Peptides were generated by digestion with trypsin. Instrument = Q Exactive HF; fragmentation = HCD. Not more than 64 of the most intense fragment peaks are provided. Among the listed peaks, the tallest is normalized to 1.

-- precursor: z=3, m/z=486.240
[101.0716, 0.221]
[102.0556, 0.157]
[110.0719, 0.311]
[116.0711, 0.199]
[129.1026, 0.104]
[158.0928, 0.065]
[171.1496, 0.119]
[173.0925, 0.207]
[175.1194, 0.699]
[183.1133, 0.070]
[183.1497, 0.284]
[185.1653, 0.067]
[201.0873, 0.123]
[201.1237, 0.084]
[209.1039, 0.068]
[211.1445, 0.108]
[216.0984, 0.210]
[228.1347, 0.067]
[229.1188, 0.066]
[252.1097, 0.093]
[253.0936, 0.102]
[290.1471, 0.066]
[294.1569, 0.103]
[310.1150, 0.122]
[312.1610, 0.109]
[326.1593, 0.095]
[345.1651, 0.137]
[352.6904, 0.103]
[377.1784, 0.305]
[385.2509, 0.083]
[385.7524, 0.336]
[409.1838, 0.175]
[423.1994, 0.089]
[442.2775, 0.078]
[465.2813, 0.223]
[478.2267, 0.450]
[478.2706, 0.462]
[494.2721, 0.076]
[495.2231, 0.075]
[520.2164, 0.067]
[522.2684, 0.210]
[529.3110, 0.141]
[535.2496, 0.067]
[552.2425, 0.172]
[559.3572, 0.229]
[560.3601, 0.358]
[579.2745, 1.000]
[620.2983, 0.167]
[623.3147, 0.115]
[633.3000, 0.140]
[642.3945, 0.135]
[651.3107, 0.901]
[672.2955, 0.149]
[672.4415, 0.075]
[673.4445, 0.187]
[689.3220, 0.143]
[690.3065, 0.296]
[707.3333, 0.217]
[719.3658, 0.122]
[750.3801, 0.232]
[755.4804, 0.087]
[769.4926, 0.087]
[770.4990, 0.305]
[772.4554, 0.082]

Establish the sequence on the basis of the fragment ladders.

The precursor, m/z 486.240 with charge state 3+, has neutral mass 1455.698 Da.

For the y series, read from the C-terminus and start from water plus a proton (19.018):
y1 175.1194: +156.1016 = R
y2 290.1471: +115.0277 = D
y3 377.1784: +87.0313 = S
y4 478.2267: +101.0483 = T
y5 579.2745: +101.0478 = T
y6 707.3333: +128.0588 = Q
Last y -> MH+ (whole peptide): 749.37 = unidentified residues

The b ions, taken from the N-terminus, build up from a proton (1.007):
b 294.1569: +293.1496 = a gap that fits H + R (order open)
b 409.1838: +115.0269 = D
b 522.2684: +113.0846 = L/I
b 651.3107: +129.0423 = E
b 750.3801: +99.0694 = V

Together the steps give [293.1496 Da]DLEVQTTSDR, with each open stretch written as its mass. Leu and Ile weigh the same, so both are written L.

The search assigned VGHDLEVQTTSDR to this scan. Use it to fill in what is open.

Gap 293.1496 -> VGH (293.149)
The peptide's calculated mass is 1455.695 Da.

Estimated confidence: secure, 99%
Fragment ions: 175.1194 = y1, 290.1471 = y2, 377.1784 = y3, 478.2267 = y4, 579.2745 = y5, 707.3333 = y6, 294.1569 = b3, 409.1838 = b4, 522.2684 = b5, 651.3107 = b6, 326.1593 = b6++, 750.3801 = b7, 158.0928 = y1-NH3, 689.3220 = y6-H2O, 690.3065 = y6-NH3, 345.1651 = y6-H2O++, 633.3000 = b6-H2O, 129.1026 = a2, 494.2721 = a5, 623.3147 = a6, 201.1237 = DL-CO internal, 228.1347 = VQ internal, 229.1188 = DL internal, 253.0936 = HD internal, 310.1150 = GHD internal, 423.1994 = GHDL internal, 495.2231 = HDLE internal, 101.0716 = Q immonium, 102.0556 = E immonium, 110.0719 = H immonium